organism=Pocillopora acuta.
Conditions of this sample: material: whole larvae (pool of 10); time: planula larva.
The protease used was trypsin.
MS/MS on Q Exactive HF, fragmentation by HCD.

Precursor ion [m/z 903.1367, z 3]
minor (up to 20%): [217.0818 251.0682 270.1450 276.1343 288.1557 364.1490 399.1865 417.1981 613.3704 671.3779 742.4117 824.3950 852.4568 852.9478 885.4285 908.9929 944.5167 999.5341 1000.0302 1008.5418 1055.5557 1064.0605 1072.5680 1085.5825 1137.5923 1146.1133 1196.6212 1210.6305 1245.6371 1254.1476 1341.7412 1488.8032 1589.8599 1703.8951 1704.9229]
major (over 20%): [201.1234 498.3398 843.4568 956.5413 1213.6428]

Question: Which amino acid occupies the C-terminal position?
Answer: Residue: arginine (R).

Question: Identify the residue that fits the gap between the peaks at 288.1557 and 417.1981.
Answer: It works out to 129.0424, which fits glutamate (E) (residue mass 129.0426).

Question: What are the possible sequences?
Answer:
1. SLSEFQQALNTFKQELTEDPIIR 99%

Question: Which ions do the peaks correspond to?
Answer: b2 = 201.1234; int SE = 217.0818; b3-H2O = 270.1450; int FQ = 276.1343; b3 = 288.1557; int SEF = 364.1490; b4-H2O = 399.1865; b4 = 417.1981; y4 = 498.3398; y5 = 613.3704; y11++ = 671.3779; y6 = 742.4117; y7 = 843.4568; y14++ = 852.4568; y15++ = 908.9929; y16++ = 944.5167; y8 = 956.5413; y17-H2O++ = 999.5341; y17-NH3++ = 1000.0302; y17++ = 1008.5418; y18-NH3++ = 1064.0605; y18++ = 1072.5680; y9 = 1085.5825; y19-NH3++ = 1137.5923; y19++ = 1146.1133; y10-NH3 = 1196.6212; y20++ = 1210.6305; y10 = 1213.6428; y21-NH3++ = 1245.6371; y21++ = 1254.1476; y11 = 1341.7412; y12 = 1488.8032; y13 = 1589.8599; y14 = 1703.8951